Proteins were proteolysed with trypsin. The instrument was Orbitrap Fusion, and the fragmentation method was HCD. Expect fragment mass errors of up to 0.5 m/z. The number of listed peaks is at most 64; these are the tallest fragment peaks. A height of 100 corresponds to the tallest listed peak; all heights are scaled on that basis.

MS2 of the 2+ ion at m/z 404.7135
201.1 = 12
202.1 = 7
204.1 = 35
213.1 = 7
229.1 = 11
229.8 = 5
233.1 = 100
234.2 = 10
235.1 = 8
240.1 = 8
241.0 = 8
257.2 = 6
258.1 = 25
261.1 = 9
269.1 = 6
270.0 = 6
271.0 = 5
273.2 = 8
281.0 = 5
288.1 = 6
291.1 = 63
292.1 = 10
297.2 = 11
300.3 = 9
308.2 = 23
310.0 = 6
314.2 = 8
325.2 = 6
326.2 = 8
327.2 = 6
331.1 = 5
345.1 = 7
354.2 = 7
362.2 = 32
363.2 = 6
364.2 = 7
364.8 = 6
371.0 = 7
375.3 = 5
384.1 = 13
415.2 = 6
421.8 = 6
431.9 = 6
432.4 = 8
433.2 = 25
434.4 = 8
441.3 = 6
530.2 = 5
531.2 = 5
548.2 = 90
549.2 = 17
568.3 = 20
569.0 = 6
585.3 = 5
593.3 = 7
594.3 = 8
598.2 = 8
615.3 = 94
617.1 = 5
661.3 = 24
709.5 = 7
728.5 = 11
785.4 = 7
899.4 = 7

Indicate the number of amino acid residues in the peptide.
The peptide is 8 residues long.

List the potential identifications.
FIDAASGK 99%

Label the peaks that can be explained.
204.1 y(2), 233.1 a(2), 261.1 b(2), 273.2 y(3)-H2O, 291.1 y(3), 331.1 y(7)++, 362.2 y(4), 363.2 y(4) iso1, 415.2 y(5)-H2O, 433.2 y(5), 530.2 y(6)-H2O, 531.2 y(6)-NH3, 548.2 y(6), 549.2 y(6) iso1, 661.3 y(7)

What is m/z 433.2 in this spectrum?
That's y(5) at m/z 433.2, in other words the last 5 residues (AASGK), charge 1+.

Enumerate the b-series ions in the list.
b2.